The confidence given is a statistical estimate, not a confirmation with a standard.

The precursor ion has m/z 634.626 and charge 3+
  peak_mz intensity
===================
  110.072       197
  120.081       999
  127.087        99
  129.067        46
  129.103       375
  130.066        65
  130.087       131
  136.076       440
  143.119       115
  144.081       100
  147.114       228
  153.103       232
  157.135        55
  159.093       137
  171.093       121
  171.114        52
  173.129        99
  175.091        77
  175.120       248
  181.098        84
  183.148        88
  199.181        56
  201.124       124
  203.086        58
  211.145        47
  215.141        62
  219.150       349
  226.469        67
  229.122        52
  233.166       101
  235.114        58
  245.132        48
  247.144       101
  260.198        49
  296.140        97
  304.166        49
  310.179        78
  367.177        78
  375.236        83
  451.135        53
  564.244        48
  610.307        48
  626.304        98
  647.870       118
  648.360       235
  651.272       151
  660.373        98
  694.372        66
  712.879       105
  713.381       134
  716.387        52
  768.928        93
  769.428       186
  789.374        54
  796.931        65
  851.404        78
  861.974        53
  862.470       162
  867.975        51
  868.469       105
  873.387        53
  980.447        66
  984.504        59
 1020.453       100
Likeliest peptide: AMEFVGSTVESLSMEER
Assignment confidence: 90%
Modifications: none
Elemental formula: C79H128N20O30S2
Calculated monoisotopic mass: 1900.8547 Da
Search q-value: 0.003
Observed mass: 1900.856 Da
Order not shown by the fragments: A1-M2, E3-V9, S11-L12, M14-E15
Fragment ions:
  175.120 y1
  304.166 y2
  564.244 y4
  651.272 y5
  851.404 y7
  980.447 y8
  203.086 b2
  175.091 a2
  120.081 imm(F)

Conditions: Digest: trypsin. MS/MS fragmentation: HCD.